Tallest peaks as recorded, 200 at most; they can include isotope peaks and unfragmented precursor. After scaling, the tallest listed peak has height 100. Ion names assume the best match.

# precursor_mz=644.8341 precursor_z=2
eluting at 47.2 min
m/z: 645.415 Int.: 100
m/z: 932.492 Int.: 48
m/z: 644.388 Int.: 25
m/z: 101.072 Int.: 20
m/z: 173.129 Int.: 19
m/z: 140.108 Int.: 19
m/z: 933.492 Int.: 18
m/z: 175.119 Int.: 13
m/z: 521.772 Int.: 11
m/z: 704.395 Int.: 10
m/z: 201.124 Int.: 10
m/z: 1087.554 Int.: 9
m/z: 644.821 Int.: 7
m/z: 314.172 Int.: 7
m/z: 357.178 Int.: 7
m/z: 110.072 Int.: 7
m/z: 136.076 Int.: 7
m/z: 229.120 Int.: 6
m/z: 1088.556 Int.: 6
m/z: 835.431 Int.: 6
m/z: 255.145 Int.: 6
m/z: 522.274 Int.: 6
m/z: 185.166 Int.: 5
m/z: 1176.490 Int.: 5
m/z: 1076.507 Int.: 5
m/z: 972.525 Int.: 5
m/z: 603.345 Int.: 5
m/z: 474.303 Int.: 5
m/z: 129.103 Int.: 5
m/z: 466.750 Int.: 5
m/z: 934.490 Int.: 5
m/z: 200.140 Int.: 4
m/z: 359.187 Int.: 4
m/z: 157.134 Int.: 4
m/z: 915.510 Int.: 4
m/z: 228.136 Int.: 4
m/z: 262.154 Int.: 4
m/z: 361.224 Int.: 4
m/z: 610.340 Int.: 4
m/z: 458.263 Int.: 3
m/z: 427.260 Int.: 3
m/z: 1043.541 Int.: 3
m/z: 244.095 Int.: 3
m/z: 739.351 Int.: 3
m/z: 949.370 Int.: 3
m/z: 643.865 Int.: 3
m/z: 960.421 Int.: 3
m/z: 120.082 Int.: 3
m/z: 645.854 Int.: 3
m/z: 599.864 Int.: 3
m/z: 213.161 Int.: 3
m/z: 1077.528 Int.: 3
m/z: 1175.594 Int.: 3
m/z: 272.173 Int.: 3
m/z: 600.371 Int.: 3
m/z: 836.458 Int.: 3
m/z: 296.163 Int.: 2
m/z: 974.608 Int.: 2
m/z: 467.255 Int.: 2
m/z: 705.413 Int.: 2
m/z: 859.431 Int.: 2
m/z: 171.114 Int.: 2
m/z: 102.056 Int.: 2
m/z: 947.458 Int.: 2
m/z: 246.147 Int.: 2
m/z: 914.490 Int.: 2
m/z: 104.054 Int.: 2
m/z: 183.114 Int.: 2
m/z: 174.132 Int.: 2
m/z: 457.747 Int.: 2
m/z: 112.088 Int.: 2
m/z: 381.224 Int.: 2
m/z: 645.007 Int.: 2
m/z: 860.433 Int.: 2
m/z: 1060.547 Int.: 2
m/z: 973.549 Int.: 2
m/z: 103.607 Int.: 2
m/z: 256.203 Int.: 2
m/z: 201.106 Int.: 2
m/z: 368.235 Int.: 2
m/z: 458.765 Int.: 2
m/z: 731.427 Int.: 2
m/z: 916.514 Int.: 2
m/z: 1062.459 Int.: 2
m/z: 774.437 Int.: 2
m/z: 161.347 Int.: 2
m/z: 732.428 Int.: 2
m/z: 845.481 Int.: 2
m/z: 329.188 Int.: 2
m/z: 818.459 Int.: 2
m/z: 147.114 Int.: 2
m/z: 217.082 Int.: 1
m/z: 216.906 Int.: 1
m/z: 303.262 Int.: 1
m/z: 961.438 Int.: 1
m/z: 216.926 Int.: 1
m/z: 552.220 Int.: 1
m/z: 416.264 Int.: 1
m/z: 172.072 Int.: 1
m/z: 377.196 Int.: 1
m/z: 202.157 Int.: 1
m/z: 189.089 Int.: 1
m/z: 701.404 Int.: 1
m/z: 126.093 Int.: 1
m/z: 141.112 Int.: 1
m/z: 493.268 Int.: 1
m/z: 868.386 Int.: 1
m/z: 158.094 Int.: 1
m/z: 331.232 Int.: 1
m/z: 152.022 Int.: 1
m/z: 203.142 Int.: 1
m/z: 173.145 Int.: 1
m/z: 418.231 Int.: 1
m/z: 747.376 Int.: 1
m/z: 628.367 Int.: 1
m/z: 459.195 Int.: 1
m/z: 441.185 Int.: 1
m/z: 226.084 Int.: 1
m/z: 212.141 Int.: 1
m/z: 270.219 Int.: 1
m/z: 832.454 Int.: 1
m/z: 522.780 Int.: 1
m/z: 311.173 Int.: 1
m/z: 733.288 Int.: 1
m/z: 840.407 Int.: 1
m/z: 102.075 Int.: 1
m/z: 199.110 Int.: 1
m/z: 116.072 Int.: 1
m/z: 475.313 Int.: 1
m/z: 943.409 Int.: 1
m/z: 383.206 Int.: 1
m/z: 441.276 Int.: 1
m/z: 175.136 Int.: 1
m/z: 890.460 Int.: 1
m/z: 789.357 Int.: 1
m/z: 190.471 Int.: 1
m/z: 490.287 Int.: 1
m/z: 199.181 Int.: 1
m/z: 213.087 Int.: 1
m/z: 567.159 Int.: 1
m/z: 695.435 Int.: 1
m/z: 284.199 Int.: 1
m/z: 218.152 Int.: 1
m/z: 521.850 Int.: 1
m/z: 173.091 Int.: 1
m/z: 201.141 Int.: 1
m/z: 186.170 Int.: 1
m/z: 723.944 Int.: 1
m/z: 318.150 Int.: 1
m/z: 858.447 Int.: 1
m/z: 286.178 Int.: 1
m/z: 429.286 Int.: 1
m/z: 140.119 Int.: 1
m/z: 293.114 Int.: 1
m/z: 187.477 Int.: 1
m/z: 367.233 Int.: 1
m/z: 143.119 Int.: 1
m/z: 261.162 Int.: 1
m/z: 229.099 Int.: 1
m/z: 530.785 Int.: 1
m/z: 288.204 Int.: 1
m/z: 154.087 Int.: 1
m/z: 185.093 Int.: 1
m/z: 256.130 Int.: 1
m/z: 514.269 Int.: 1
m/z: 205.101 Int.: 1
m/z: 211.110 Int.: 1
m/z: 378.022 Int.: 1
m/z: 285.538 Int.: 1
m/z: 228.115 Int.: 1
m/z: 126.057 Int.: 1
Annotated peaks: 175.119 y1 +R, 262.154 y2 +S, 361.224 y3 +V, 474.303 y4 +I, 603.345 y5 +E, 704.395 y6 +T, 835.431 y7 +M, 932.492 y8 +P, 466.750 y8 2+, 1060.547 y9 +Q, 530.785 y9 2+, 1175.594 y10 +D, 229.120 b2 +LD, 357.178 b3 +Q, 158.094 y1-NH3, 914.490 y8-H2O, 457.747 y8-H2O 2+, 1043.541 y9-NH3, 521.772 y9-H2O 2+, 211.110 b2-H2O, 201.124 a2, 329.188 a3, 459.195 internal-PMTE, 101.072 Imm-Q, 102.056 Imm-E, 104.054 Imm-M, 112.088 Imm-R-NH3, 102.075 Imm-Q iso1, 467.255 y8 2+ iso1, 522.274 y9-H2O 2+ iso1, 522.780 y9-H2O 2+ iso2, 933.492 y8 iso1, 934.490 y8 iso2
Best hit: LDQPMTEIVSR
How sure: 99%
PTMs: none; Formula: C54H93N15O19S; Cleavages seen: 10 of 10; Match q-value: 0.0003; Taxon: Homo sapiens; Precursor neutral mass: 1287.654 Da; Residues the ladder does not order: none

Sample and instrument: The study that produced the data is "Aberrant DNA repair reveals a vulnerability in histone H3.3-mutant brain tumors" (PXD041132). Taxon: Homo sapiens. Recorded for this sample: strain: U2OS; material: cells (histone gel bands from total extract). The proteins underwent trypsin digestion. Instrument = Q Exactive HF; fragmentation = HCD.